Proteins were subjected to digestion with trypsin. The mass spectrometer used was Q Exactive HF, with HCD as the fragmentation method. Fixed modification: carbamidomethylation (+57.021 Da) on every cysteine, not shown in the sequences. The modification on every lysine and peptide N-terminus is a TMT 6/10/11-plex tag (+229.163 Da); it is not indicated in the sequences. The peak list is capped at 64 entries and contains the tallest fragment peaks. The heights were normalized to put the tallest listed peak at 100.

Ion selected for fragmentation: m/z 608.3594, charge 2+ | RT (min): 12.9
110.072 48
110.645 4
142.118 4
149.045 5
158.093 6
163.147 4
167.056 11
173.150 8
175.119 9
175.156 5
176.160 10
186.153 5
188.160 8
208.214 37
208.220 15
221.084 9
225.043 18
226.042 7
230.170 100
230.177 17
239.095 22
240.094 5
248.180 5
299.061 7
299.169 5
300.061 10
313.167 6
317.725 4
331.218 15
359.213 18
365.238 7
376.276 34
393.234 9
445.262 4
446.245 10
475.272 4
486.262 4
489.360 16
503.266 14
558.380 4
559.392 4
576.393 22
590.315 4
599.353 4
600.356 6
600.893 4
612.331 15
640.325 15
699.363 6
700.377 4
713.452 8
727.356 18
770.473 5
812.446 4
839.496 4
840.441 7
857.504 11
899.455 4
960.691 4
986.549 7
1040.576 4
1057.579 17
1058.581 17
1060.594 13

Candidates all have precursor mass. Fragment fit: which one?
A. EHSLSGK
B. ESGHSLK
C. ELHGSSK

Choice B, ESGHSLK.

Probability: 99%
Ions assigned: 110.072: immonium H, 230.170: tag ion, 331.218: a1, 359.213: b1, 376.276: y1, 446.245: b2, 475.272: a3, 489.360: y2, 503.266: b3, 558.380: y3-H2O, 576.393: y3, 599.353: p-H2O++, 612.331: a4, 640.325: b4, 699.363: a5, 713.452: y4, 727.356: b5, 770.473: y5, 812.446: a6, 839.496: y6-H2O, 840.441: b6, 857.504: y6